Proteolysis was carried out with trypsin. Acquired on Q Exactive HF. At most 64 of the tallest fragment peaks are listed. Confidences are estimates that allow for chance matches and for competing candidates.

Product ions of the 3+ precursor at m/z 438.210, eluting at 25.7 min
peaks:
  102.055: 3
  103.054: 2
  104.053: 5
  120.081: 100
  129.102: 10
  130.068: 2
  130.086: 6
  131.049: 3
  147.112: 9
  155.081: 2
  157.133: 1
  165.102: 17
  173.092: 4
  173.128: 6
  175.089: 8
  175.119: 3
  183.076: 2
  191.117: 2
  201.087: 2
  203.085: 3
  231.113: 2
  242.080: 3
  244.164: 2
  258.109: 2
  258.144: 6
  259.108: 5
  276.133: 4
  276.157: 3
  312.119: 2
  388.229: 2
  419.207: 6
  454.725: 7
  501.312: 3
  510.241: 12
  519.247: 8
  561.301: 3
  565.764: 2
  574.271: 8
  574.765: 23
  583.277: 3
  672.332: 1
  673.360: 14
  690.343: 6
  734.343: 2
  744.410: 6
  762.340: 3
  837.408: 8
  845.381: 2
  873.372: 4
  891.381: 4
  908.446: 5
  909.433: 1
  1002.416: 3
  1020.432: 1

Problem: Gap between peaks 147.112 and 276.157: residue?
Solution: The step is 129.045; glutamate (E) has residue mass 129.043 and matches it.

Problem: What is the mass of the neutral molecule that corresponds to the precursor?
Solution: By the relation M = (m/z − 1.00728) × 3, M is 1311.608 Da.

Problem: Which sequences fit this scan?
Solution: FQEAFEREEK
Confidence: 99%

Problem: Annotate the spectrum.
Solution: [(120.08, "imm(F)"), (574.77, "b9-H2O(2+)"), (510.24, "b8-H2O(2+)"), (129.10, "y1-H2O"), (147.11, "y1"), (574.27, "y9-H2O(2+)"), (519.25, "b8(2+)"), (837.41, "y6"), (454.73, "b7(2+)"), (258.14, "y2-H2O"), (130.09, "y1-NH3"), (419.21, "y6(2+)"), (690.34, "y5"), (908.45, "y7"), (259.11, "b2-NH3"), (276.13, "b2"), (173.09, "int. EA-CO"), (102.06, "imm(E)"), (583.28, "y9(2+)"), (276.16, "y2"), (561.30, "y4"), (130.07, "y2-NH3(2+)"), (258.11, "int. QE"), (183.08, "int. EA-H2O"), (201.09, "int. EA"), (1020.43, "b8-NH3"), (672.33, "y5-H2O")]

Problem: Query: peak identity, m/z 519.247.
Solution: The peak at m/z 519.247 is assigned to b8(2+), which represents the first 8 residues (FQEAFERE), charge 2+.